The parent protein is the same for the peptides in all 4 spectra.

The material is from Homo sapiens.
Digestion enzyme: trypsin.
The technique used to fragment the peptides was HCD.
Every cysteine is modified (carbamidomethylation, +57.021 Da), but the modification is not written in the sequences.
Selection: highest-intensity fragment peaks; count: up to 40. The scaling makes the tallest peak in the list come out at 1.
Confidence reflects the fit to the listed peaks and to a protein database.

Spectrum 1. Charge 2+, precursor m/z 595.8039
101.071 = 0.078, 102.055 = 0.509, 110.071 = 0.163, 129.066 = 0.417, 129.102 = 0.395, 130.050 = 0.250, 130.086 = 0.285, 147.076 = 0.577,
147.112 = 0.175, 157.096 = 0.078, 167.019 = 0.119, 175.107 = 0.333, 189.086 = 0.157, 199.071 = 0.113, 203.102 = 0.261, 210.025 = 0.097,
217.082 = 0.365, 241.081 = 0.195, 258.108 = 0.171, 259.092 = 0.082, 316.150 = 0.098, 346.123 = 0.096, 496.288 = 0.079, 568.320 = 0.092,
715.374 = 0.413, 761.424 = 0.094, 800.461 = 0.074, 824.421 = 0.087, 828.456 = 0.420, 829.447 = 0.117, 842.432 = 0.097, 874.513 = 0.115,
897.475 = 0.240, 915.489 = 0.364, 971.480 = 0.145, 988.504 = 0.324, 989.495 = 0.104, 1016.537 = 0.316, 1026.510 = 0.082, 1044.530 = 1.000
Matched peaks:
147.076: y1+
988.504: y9+
203.102: b2+
715.374: b7+
828.456: b8+
915.489: b9+
1044.530: b10+
129.066: y1-H2O+
130.050: y1-NH3+
258.108: y2-H2O+
259.092: y2-NH3+
346.123: y3-NH3+
842.432: y7-H2O+
971.480: y9-NH3+
568.320: b6-H2O+
897.475: b9-H2O+
175.107: a2+
800.461: a8+
1016.537: a10+
189.086: SE-CO internal
199.071: SE-H2O internal
217.082: SE internal
101.071: imm(Q)
102.055: imm(E)
Possible sequences: {"TTGARVELSEQ": "99%"}

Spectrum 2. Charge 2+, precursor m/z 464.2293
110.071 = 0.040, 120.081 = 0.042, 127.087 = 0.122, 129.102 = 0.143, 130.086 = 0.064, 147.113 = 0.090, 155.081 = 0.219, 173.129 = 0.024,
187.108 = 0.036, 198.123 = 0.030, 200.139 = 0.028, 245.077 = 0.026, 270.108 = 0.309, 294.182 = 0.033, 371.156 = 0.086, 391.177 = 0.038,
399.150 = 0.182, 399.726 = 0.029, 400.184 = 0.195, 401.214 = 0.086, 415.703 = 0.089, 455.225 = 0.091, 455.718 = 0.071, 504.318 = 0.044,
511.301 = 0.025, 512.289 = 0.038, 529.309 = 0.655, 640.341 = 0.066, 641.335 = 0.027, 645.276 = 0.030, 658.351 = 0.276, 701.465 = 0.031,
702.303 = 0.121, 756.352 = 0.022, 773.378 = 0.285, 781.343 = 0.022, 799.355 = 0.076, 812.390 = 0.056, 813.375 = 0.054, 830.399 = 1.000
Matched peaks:
147.113: y1+
529.309: y4+
658.351: y5+
773.378: y6+
830.399: y7+
415.703: y7++
155.081: b2+
270.108: b3+
399.150: b4+
781.343: b7+
391.177: b7++
129.102: y1-H2O+
130.086: y1-NH3+
511.301: y4-H2O+
640.341: y5-H2O+
756.352: y6-NH3+
812.390: y7-H2O+
813.375: y7-NH3+
127.087: a2+
371.156: a4+
455.225: parent-H2O++
455.718: parent-NH3++
245.077: DE internal
Possible sequences: {"PGDEPREK": "99%"}

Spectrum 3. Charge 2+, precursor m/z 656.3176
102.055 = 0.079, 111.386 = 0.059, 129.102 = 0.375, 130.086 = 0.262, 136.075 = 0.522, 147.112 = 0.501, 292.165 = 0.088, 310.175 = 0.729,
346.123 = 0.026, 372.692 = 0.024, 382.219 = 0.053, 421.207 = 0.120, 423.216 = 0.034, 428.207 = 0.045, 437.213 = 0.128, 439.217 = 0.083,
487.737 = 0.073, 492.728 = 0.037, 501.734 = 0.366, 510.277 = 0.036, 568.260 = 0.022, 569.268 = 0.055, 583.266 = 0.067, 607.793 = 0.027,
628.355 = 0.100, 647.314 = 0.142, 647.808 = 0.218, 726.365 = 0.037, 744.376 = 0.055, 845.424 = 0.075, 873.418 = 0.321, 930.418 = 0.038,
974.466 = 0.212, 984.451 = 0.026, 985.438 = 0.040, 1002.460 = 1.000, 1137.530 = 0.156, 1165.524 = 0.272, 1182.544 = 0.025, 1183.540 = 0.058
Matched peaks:
147.112: y1+
310.175: y2+
439.217: y3+
568.260: y4+
930.418: y8+
607.793: y11++
382.219: b4+
510.277: b6+
744.376: b8+
372.692: b8++
873.418: b9+
437.213: b9++
1002.460: b10+
501.734: b10++
1165.524: b11+
583.266: b11++
129.102: y1-H2O+
130.086: y1-NH3+
292.165: y2-H2O+
421.207: y3-H2O+
726.365: b8-H2O+
428.207: b9-H2O++
984.451: b10-H2O+
985.438: b10-NH3+
492.728: b10-H2O++
845.424: a9+
974.466: a10+
1137.530: a11+
647.314: parent-H2O++
647.808: parent-NH3++
346.123: SEE internal
102.055: imm(E)
136.075: imm(Y)
Possible sequences: {"PGARGAFSEEYK": "99%"}

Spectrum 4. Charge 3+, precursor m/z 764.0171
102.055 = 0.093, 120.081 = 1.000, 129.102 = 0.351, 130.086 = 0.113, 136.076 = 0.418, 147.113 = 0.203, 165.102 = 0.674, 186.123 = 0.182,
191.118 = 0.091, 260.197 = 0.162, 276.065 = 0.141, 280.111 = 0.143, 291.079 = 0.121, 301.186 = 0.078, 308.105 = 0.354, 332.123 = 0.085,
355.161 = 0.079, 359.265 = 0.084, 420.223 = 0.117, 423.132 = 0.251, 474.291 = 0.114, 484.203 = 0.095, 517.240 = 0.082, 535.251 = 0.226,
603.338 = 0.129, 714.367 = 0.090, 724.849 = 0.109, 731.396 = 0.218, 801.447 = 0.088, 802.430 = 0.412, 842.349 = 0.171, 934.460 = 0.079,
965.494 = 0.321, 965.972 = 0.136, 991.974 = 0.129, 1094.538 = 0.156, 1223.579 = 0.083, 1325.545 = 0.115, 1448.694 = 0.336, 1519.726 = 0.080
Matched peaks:
147.113: y1+
260.197: y2+
359.265: y3+
474.291: y4+
603.338: y5+
731.396: y6+
802.430: y7+
965.494: y8+
1094.538: y9+
1223.579: y10+
1448.694: y13+
724.849: y13++
1519.726: y14+
934.460: y17++
991.974: y18++
308.105: b2+
423.132: b3+
842.349: b7+
1325.545: b12+
129.102: y1-H2O+
130.086: y1-NH3+
714.367: y6-NH3+
280.111: a2+
186.123: GK internal
276.065: CD internal
355.161: PGAE internal
420.223: YGKA internal
484.203: PGAEE internal
102.055: imm(E)
120.081: imm(F)
136.076: imm(Y)
Possible sequences: {"FCDYGKAPGAEEYAQQ(deam)DVLK": "98%"}

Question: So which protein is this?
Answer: 2',3'-cyclic-nucleotide 3'-phosphodiesterase (CNP, P09543).

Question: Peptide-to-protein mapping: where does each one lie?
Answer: PGARGAFSEEYK (90-101), PGDEPREK (228-235), FCDYGKAPGAEEYAQQDVLK (256-275), TTGARVELSEQ (295-305).

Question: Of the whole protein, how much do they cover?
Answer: 51 of 421 residues, which is 12%.